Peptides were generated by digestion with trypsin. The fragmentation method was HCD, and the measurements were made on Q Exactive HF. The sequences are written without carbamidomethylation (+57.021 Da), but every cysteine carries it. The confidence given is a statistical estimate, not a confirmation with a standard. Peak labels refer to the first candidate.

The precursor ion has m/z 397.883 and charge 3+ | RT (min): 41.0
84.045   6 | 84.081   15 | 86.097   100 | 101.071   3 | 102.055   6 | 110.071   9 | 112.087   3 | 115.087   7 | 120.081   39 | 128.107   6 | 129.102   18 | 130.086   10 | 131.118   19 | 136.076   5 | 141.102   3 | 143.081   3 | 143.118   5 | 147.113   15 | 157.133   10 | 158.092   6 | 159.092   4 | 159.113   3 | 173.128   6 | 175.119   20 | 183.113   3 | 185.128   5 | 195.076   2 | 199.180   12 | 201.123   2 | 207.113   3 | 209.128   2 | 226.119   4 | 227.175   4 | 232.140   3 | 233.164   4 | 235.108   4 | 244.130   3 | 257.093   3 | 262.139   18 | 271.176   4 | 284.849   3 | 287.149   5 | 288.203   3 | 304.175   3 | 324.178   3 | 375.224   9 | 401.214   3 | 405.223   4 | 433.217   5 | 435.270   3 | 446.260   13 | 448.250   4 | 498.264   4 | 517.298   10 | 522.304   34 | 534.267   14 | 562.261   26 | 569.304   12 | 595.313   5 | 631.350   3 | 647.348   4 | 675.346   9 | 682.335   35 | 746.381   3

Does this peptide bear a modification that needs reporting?
No modification to report.

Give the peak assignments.
mz,ion
147.11,y1 +K
262.14,y2 +D
375.22,y3 +L
446.26,y4 +A
517.30,y5 +A
304.18,b2 +FR
433.22,b3 +E
562.26,b4 +E
675.35,b5 +L
746.38,b6 +A
129.10,y1-H2O
130.09,y1-NH3
244.13,y2-H2O
287.15,b2-NH3
405.22,a3
534.27,a4
647.35,a5
115.09,int AA-CO
143.08,int AA
157.13,int LA-CO
185.13,int LA
84.05,imm. E-H2O
84.08,imm. K-NH3
86.10,imm. L/I
102.06,imm. E
112.09,imm. R-NH3
120.08,imm. F

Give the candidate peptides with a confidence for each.
- FREELAALDK (firm)